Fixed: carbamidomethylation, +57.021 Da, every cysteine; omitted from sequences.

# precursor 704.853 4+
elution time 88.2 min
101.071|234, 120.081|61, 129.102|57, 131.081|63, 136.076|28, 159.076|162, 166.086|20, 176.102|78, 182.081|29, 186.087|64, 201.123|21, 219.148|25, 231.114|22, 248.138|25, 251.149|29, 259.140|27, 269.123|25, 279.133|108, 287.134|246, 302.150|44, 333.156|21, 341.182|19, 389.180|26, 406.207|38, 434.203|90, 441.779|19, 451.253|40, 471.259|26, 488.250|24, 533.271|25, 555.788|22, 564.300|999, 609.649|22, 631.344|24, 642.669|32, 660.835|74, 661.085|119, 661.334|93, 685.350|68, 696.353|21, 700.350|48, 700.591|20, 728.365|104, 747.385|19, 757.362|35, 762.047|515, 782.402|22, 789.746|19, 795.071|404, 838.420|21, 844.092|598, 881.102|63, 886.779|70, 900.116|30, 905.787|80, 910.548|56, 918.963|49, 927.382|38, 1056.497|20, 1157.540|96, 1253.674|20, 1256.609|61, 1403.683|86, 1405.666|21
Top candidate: TGQFVTEEVAREQVDPERSSRLPW (0.90)
Formula: C122H190N36O41
Matched intensity: 72%
Backbone bonds with an ion: 10 of 23
Source protein: Saccharopine dehydrogenase-like oxidoreductase (SCCPDH, Q8NBX0)
Annotation: 302.15 = y2, 451.25 = y7^2, 564.30 = y9^2, 685.35 = y17^3, 728.37 = y18^3, 762.05 = y19^3, 795.07 = y20^3, 844.09 = y21^3, 886.78 = y22^3, 905.79 = y23^3, 159.08 = b2, 287.13 = b3, 434.20 = b4, 533.27 = b5, 555.79 = y9-17^2, 269.12 = b3-18, 131.08 = a2, 259.14 = a3, 406.21 = a4, 700.35 = precursor-18^4, 700.59 = precursor-17^4, 186.09 = int. GQ, 201.12 = int. VT, 333.16 = int. GQF, 101.07 = Q immonium, 120.08 = F immonium

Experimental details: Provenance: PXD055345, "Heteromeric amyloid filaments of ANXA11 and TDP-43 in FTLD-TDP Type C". The origin of the sample is Homo sapiens. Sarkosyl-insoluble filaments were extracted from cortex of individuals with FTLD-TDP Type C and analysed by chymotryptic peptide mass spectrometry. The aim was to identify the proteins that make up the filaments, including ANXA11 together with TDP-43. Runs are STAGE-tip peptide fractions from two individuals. The sample: material: prefrontal cortex, sarkosyl-insoluble filament extract; clinical group: FTLD-TDP type C; extract: sarkosyl-insoluble, chymotrypsin digest; fraction: 4. The proteins had been digested by chymotrypsin. Acquisition: HCD on Q Exactive Plus.